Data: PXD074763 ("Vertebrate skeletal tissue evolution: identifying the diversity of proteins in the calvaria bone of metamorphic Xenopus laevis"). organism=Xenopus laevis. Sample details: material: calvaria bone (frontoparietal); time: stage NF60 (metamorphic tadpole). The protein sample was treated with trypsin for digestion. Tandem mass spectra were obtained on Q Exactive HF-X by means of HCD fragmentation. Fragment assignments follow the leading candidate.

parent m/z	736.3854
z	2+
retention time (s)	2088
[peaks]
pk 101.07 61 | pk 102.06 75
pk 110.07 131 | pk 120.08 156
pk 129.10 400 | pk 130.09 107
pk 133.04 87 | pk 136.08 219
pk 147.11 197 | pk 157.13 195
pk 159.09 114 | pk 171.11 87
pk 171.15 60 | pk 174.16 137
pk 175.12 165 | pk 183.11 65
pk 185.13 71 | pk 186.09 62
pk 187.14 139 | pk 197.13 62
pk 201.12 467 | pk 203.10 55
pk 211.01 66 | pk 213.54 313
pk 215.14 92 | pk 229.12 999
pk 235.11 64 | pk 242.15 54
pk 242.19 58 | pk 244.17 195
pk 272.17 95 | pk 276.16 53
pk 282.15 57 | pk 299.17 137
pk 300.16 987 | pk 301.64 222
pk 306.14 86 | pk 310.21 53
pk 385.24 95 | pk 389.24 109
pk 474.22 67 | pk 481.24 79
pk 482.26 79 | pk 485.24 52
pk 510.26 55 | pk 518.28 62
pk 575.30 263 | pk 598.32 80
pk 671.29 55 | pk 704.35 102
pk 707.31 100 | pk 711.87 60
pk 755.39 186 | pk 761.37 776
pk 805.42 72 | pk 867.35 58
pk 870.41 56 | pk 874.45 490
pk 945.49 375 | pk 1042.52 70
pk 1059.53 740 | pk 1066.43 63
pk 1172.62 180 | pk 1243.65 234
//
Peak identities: 147.11: y1 +K, 276.16: y2 +E, 389.24: y3 +L, 518.28: y4 +E, 575.30: y5 +G, 704.35: y6 +E, 761.37: y7 +G, 874.45: y8 +L, 945.49: y9 +A, 1059.53: y10 +N, 1172.62: y11 +I, 1243.65: y12 +A, 229.12: b2 +VE, 300.16: b3 +A, 598.32: b6 +INA, 129.10: y1-H2O, 130.09: y1-NH3, 282.15: b3-H2O, 510.26: b5-NH3, 201.12: a2, 157.13: internal AI-CO, 171.11: internal LG, 185.13: internal AI, 186.09: internal NA, 242.15: internal ALG, 299.17: internal AIN, 102.06: imm. E
Top candidate: VEAINALGEGELEK
Probability: 0.99
Molecular formula: C63H106N16O24
Calculated monoisotopic mass: 1470.7566 Da
Precursor error: -0.2 ppm
Intensity explained: 66%
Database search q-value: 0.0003
Source protein: MGC78939 protein (st13.S, Q6DEC8)
Taxon: Xenopus laevis
Measured neutral mass: 1470.756 Da